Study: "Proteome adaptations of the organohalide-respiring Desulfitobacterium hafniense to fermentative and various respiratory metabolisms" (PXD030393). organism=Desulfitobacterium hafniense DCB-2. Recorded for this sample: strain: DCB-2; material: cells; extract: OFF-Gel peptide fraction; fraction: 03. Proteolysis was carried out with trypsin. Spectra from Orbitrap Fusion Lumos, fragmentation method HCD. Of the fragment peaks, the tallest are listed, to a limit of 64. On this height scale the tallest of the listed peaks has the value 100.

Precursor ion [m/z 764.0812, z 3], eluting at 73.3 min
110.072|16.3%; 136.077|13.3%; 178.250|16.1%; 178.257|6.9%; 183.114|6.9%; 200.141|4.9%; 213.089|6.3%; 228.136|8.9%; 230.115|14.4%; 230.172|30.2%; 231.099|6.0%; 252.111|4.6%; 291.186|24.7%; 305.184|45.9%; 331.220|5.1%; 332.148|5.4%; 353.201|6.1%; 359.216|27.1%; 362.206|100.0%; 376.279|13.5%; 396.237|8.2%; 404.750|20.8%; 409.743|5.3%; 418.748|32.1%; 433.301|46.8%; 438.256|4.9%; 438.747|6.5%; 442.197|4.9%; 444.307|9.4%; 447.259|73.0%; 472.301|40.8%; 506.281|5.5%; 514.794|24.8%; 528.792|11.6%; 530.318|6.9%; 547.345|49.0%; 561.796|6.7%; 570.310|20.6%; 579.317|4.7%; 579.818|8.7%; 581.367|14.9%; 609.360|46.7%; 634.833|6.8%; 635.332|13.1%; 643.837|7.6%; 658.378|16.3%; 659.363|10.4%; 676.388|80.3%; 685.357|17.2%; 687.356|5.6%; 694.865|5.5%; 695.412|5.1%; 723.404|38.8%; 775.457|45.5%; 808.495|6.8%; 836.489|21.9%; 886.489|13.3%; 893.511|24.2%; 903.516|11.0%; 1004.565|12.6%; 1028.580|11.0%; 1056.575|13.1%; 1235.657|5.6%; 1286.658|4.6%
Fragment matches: 110.072 = Imm-H, 136.077 = Imm-Y, 200.141 = int. NL-CO, 213.089 = int. TE-H2O, 228.136 = int. NL, 230.115 = int. TQ, 230.172 = tag ion, 231.099 = int. TE, 252.111 = int. HN, 305.184 = b3++, 331.220 = a1, 332.148 = int. TET, 353.201 = b4-H2O++, 359.216 = b1, 362.206 = b4++, 376.279 = y1, 409.743 = b5-H2O++, 418.748 = b5++, 433.301 = y2, 438.256 = b6-H2O++, 438.747 = b6-NH3++, 444.307 = a2, 447.259 = b6++, 472.301 = b2, 528.792 = b7++, 530.318 = y3-NH3, 547.345 = y3, 570.310 = b8-H2O++, 579.317 = b8++, 581.367 = a3, 609.360 = b3, 634.833 = b9-H2O++, 643.837 = b9++, 658.378 = y4-H2O, 659.363 = y4-NH3, 676.388 = y4, 685.357 = b10-H2O++, 695.412 = a4, 723.404 = b4, 775.457 = y5, 808.495 = a5, 836.489 = b5, 886.489 = y6-NH3, 893.511 = b6, 903.516 = y6, 1004.565 = y7, 1028.580 = a7, 1056.575 = b7, 1286.658 = b9
Proposed peptides:
  [+229.1629]-ELHNLGYTETQVENGK[+229.1629] [near certain]
Mods: a TMT 6/10/11-plex tag on the N-terminus and a TMT 6/10/11-plex tag on K16; Precursor error: +9.2 ppm; Matched intensity: 86%; Bond coverage: 15 of 15; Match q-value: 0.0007; Taxon: Desulfitobacterium hafniense; Neutral mass: 2289.222 Da